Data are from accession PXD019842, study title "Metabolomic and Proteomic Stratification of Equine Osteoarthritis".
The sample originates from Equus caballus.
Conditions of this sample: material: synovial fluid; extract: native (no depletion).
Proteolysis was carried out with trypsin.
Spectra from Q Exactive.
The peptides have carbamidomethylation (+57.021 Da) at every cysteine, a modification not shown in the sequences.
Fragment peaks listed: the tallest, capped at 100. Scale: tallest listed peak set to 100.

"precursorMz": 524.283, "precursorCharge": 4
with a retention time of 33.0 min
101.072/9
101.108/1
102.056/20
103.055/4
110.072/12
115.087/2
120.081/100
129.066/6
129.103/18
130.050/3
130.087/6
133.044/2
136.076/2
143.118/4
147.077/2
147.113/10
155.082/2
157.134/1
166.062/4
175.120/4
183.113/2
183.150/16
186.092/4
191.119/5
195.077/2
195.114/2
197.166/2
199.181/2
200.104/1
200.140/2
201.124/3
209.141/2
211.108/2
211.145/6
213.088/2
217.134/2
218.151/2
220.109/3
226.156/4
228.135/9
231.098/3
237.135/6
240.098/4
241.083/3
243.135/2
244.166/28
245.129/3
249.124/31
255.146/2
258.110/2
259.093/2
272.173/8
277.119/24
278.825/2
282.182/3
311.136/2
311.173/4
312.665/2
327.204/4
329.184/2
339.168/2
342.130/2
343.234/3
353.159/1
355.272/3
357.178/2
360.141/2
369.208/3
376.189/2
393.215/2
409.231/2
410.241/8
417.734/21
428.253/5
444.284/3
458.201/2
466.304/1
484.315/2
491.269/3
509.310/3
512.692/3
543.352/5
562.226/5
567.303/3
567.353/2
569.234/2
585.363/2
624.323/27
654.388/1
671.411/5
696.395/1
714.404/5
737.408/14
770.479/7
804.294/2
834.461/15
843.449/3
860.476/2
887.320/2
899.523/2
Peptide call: KLLETEEQAAFPLGGTHPR
Estimated confidence: 99%
Mods: none
Explained intensity: 48%
Cleavages seen: 13 of 18
Fragment assignments:
m/z 120.081: F immonium
m/z 624.323: y6
m/z 417.734: y8(2+)
m/z 102.056: E immonium
m/z 834.461: y8
m/z 737.408: y7
m/z 110.072: H immonium
m/z 228.135: LGG internal
m/z 101.072: Q immonium
m/z 272.173: y2
m/z 714.404: b6
m/z 175.120: y1
m/z 491.269: y9(2+)
m/z 567.303: y5
m/z 355.272: b3
m/z 843.449: b7
m/z 369.208: y7(2+)
m/z 484.315: b4
m/z 567.353: b5-H2O
m/z 409.231: y3
m/z 255.146: y2-NH3
m/z 360.141: ETE internal
m/z 278.825: y8(3+)
m/z 312.665: y6(2+)
m/z 342.130: ETE-H2O internal
m/z 585.363: b5
m/z 329.184: LGGT internal
m/z 353.159: GGTH internal
m/z 101.108: a1
m/z 466.304: b4-H2O
m/z 696.395: b6-H2O